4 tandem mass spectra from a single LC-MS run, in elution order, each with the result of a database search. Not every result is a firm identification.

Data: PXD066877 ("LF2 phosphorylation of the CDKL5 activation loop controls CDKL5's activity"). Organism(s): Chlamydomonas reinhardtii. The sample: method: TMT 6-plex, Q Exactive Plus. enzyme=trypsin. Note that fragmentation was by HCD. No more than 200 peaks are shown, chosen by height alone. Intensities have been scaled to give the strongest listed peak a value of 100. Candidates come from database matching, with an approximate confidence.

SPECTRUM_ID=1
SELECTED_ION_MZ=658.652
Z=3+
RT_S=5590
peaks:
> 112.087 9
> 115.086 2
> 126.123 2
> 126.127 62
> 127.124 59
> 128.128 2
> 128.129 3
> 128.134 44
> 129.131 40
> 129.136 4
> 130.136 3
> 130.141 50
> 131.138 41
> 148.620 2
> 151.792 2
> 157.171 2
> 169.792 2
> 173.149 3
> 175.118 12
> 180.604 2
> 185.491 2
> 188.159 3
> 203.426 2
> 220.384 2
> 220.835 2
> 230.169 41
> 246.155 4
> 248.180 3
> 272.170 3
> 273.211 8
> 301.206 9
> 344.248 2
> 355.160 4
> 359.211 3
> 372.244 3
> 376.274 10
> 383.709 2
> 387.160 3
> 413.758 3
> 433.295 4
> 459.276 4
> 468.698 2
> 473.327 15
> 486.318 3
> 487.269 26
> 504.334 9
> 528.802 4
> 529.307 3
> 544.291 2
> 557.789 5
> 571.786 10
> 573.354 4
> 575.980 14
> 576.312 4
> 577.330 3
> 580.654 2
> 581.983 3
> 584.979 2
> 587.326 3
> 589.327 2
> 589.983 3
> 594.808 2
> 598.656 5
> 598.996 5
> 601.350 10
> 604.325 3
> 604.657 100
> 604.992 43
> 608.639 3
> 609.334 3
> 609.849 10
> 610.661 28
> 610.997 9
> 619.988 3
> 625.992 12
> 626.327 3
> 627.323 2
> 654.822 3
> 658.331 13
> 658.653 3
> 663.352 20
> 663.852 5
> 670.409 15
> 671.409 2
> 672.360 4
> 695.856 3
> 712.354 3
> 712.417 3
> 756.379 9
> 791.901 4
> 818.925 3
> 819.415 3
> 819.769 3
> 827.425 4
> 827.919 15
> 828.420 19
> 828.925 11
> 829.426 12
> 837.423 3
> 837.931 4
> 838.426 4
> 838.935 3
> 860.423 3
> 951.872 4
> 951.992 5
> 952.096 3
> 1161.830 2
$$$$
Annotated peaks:
  126.127 reporter ion
  127.124 reporter ion
  130.141 reporter ion
  128.134 reporter ion
  230.169 tag ion
  131.138 reporter ion
  129.131 reporter ion
  487.269 b(3)
  670.409 y(5)-98
  625.992 p-98^3+
  376.274 y(1)
  504.334 y(3)
  112.087 immonium R-17
  301.206 b(1)
  273.211 a(1)
  433.295 y(2)
  528.802 y(8)-98^2+
  129.136 reporter ion
  459.276 a(3)
  573.354 y(4)-98
  413.758 y(6)-98^2+
  626.327 p-98^3+ isotope
  128.129 reporter ion
  529.307 y(8)-98^2+ isotope
  130.136 reporter ion
  372.244 b(2)
  658.653 p^3+
  344.248 a(2)
  128.128 reporter ion
  627.323 b(5)-64
  544.291 b(4)
  671.409 y(5)-98 isotope
  126.123 reporter ion
Shortlist:
  [TMT6plex]-AADGM[Oxidation]ETERPS[Phospho]AGK[TMT6plex] | 99%
Backbone bonds with an ion: 7 of 13

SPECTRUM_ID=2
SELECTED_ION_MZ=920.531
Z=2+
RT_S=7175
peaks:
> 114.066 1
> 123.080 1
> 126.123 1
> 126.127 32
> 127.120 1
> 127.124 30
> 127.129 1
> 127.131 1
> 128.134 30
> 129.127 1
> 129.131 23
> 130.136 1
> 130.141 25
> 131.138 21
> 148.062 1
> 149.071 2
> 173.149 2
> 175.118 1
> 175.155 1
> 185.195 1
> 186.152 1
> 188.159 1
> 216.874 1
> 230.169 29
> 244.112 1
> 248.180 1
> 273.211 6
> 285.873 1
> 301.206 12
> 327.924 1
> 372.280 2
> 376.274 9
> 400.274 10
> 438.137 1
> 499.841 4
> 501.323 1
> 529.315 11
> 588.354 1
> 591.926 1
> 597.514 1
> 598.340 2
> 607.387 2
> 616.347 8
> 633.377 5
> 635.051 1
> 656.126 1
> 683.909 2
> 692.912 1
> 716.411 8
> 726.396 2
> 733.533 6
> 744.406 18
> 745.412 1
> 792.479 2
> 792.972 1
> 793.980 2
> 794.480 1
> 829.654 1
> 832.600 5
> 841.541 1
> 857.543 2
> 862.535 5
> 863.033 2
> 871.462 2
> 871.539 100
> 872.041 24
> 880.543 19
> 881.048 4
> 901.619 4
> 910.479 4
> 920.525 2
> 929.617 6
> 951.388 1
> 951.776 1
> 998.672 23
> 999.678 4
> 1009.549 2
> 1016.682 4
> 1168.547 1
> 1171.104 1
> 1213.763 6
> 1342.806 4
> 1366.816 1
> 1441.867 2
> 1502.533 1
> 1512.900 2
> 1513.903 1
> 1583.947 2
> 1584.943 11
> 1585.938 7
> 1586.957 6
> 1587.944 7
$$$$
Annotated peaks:
  871.539 p-98^2+
  126.127 reporter ion
  127.124 reporter ion
  128.134 reporter ion
  230.169 tag ion
  130.141 reporter ion
  872.041 p-98^2+ isotope
  998.672 y(5)-98
  129.131 reporter ion
  131.138 reporter ion
  744.406 b(5)
  301.206 b(1)
  529.315 b(3)
  400.274 b(2)
  376.274 y(1)
  616.347 b(4)
  716.411 a(5)
  733.533 y(2)
  273.211 a(1)
  1213.763 y(7)-98
  832.600 y(3)
  999.678 y(5)-98 isotope
  1342.806 y(8)-98
  499.841 y(5)-98^2+
  901.619 y(4)-98
  910.479 b(7)-98
  1441.867 y(9)-98
  372.280 a(2)
  607.387 y(7)-98^2+
  920.525 p^2+
  726.396 b(5)-18
  598.340 b(4)-18
  1009.549 b(8)-98
  683.909 b(9)-98^2+
  130.136 reporter ion
  127.120 reporter ion
  129.127 reporter ion
  588.354 a(4)
  1366.816 b(9)-98
  126.123 reporter ion
  127.129 reporter ion
  501.323 a(3)
  745.412 b(5) isotope
  127.131 reporter ion
Shortlist:
  [TMT6plex]-AVESQPS[Phospho]VK[TMT6plex]K[TMT6plex] | 99%
Backbone bonds with an ion: 8 of 9 | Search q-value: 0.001

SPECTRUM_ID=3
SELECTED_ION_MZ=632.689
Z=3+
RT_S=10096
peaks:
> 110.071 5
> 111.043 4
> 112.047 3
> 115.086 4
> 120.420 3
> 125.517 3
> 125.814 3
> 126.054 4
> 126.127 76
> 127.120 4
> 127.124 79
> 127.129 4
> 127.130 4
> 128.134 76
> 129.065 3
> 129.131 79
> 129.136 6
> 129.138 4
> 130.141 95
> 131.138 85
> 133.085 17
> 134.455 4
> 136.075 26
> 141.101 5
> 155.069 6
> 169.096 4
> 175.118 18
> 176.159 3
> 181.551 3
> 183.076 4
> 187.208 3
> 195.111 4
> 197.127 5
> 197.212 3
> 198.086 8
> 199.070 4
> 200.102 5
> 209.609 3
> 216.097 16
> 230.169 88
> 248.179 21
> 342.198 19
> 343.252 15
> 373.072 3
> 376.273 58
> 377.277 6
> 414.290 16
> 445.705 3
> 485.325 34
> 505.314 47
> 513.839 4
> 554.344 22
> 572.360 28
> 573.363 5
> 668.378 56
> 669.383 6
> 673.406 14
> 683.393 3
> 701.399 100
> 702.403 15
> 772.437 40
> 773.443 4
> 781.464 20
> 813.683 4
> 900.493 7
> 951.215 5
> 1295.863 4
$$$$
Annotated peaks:
  701.399 b(5)
  130.141 reporter ion
  230.169 tag ion
  131.138 reporter ion
  127.124 reporter ion
  129.131 reporter ion
  126.127 reporter ion
  128.134 reporter ion
  376.273 y(1)
  668.378 y(3)
  505.314 y(2)
  772.437 b(6)
  485.325 b(3)
  572.360 b(4)
  136.075 immonium Y
  554.344 b(4)-18
  781.464 y(4)
  414.290 b(2)
  216.097 QS internal
  343.252 b(1)
  702.403 b(5) isotope
  673.406 a(5)
  198.086 QS-18 internal
  900.493 b(7)
  669.383 y(3) isotope
  377.277 y(1) isotope
  129.136 reporter ion
  200.102 AQ internal
  573.363 b(4) isotope
  129.138 reporter ion
  127.120 reporter ion
  127.129 reporter ion
  773.443 b(6) isotope
  127.130 reporter ion
  683.393 b(5)-18
Shortlist:
  [TMT6plex]-LAASEAQSQLYEK[TMT6plex] | 99%
Backbone bonds with an ion: 11 of 12 | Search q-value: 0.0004

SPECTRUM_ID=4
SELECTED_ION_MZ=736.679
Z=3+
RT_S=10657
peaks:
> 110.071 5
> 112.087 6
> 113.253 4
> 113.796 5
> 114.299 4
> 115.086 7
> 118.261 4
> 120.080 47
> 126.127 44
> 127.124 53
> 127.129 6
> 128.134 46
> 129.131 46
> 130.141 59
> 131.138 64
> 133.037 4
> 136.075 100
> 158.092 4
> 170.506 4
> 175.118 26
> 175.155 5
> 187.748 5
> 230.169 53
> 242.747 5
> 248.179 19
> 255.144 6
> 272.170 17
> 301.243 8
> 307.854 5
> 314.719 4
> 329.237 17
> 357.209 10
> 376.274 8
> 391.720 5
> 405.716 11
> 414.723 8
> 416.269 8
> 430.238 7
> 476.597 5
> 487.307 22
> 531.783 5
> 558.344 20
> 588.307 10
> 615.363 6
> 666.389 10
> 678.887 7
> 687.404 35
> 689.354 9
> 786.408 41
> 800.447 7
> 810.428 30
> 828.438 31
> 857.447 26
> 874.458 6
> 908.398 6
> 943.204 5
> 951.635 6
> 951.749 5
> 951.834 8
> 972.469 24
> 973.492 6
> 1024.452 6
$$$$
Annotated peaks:
  136.075 immonium Y
  131.138 reporter ion
  130.141 reporter ion
  127.124 reporter ion
  230.169 tag ion
  120.080 immonium F
  129.131 reporter ion
  128.134 reporter ion
  126.127 reporter ion
  786.408 y(8)
  828.438 b(8)-98
  857.447 y(9)
  175.118 y(1)
  972.469 y(10)
  487.307 b(3)
  558.344 b(4)
  329.237 b(1)
  272.170 y(2)
  588.307 y(6)
  689.354 y(7)
  416.269 b(2)
  301.243 a(1)
  430.238 y(4)
  127.129 reporter ion
  112.087 immonium R-17
  255.144 y(2)-17
  908.398 b(8)-18
  615.363 b(5)
  158.092 y(1)-17
Shortlist:
  [TMT6plex]-VSAAGS[Phospho]GSYFDAPTSAGTPR | 80%
  [TMT6plex]-VSAAGSGS[Phospho]YFDAPTSAGTPR | 15%
Too few site-determining ions to place the modification firmly.